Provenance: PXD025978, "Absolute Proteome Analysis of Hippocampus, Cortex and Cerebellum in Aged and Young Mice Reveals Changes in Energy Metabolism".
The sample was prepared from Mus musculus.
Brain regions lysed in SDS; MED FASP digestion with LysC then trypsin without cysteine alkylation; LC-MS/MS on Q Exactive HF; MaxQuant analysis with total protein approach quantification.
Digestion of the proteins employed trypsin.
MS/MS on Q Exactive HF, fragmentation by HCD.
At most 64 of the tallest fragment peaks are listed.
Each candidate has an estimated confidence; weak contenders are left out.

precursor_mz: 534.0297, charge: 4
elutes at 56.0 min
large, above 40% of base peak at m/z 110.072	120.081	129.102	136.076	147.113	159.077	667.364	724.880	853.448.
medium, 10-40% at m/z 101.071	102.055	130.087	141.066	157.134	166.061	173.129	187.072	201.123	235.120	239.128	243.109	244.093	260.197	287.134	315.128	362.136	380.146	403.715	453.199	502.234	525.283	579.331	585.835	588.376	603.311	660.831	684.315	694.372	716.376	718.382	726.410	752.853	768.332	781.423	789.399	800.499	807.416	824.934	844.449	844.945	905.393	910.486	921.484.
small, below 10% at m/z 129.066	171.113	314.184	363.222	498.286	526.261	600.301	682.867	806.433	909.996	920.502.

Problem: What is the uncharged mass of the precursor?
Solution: It is 2132.090 Da, since (m/z − 1.00728) × 4 gives that value.

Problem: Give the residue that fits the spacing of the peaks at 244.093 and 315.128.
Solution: A residue mass of 71.037, that of alanine (A), matches the observed gap of 71.035.

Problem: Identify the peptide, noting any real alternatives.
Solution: GEGAIGSLDYTPEERRALAK
Chance of being right: 99%

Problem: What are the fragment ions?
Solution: 853.45 y15^2, 724.88 y12^2, 147.11 y1, 667.36 y11^2, 129.10 y1-18, 159.08 a2, 136.08 Y immonium, 187.07 b2, 130.09 y1-17, 781.42 y13^2, 824.93 y14^2, 102.06 E immonium, 244.09 b3, 315.13 b4, 380.15 int. DYT, 585.84 y10^2, 844.95 y15-17^2, 101.07 int. GA-28, 287.13 a4, 362.14 int. DYT-18, 844.45 y15-18^2, 201.12 y2-17, 129.07 int. GA, 910.00 y16^2, 171.11 int. IG

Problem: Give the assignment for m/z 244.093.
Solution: m/z 244.093 is identified as b3, representing the first 3 residues (GEG), charge 1+.